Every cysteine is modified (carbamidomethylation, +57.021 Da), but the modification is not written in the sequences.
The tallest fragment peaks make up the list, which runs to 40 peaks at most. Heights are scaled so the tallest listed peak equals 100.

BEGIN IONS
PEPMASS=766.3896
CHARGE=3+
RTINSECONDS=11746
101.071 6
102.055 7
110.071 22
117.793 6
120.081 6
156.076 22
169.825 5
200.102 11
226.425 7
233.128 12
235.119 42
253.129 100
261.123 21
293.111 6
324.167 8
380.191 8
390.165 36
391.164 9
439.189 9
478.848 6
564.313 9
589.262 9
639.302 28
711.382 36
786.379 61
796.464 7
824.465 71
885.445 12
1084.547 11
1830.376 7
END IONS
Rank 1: EIHLAFLPYEAQVFSLDAPH
Confidence in the match: 99%
Runners-up: none
Modified residues: none | Calculated monoisotopic mass: 2296.1528 Da | Precursor mass error: -2.5 ppm | Matched intensity: 92% | Cleavages seen: 12 of 19 | From protein: Syntaxin-binding protein 2 (STXBP2, Q15833) | Residues: 132-151 | Residues whose order the peaks leave open: E1-H3, L4-A5, P8-E10, A11-Q12, S15-L16
Ions assigned: imm(Q) at 101.071 | a1 at 102.055 | imm(H) at 110.071 | imm(F) at 120.081 | y1 at 156.076 | int AQ at 200.102 | int PY-CO at 233.128 | y2-H2O at 235.119 | y2 at 253.129 | int PY at 261.123 | int YE at 293.111 | y3 at 324.167 | b3 at 380.191 | int PYE at 390.165 | y4 at 439.189 | b5 at 564.313 | int PYEAQ at 589.262 | y6 at 639.302 | b6 at 711.382 | y7 at 786.379 | b7 at 824.465 | y8 at 885.445 | y10 at 1084.547

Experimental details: The material is from Homo sapiens. Peptide fragmentation: HCD.